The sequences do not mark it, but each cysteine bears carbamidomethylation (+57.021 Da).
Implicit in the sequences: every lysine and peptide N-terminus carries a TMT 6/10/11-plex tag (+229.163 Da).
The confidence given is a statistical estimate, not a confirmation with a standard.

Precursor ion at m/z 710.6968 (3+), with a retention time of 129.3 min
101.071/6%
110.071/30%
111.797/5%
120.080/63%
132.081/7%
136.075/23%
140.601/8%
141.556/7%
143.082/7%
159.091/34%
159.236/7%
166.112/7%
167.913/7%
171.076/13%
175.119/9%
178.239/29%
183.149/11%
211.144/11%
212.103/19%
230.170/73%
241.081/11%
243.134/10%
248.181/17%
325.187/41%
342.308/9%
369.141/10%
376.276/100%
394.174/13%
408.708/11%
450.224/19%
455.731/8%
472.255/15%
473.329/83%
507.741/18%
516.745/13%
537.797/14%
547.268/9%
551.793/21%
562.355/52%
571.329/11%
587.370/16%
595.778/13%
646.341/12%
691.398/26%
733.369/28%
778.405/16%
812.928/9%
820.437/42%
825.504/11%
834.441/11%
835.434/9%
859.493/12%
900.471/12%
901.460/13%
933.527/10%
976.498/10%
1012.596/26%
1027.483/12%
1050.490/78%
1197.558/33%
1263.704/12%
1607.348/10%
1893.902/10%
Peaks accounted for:
mz,ion
376.276,y1
562.355,y2
691.398,y3
820.437,y4
933.527,y5
646.341,b6
733.369,b7
1050.490,b10
1197.558,b11
120.080,immonium F
159.091,immonium W
230.170,cleaved tag
Candidates, best first:
1) TGGSGGSTTDFLEEWK, 0.99
PTMs: only the fixed ones
Chemical formula: C88[13C]8H146N20[15N]2O32
Error: +0.1 ppm
Explained intensity: 43%
Backbone bonds with an ion: 8 of 15
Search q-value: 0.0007
Protein: Pro-apoptotic WT1 regulator (PAWR, A0ABI7X3Y7)
Position in protein: 8-23
Species: Felis catus
Observed mass: 2129.069 Da
Residues whose order the peaks leave open: T1-G6, T8-D10

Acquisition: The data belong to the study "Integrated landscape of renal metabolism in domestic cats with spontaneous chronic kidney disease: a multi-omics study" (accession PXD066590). Organism: Felis catus. Sample conditions: material: kidney medulla. Cleavage enzyme: trypsin. Spectra were acquired on Orbitrap Fusion Lumos.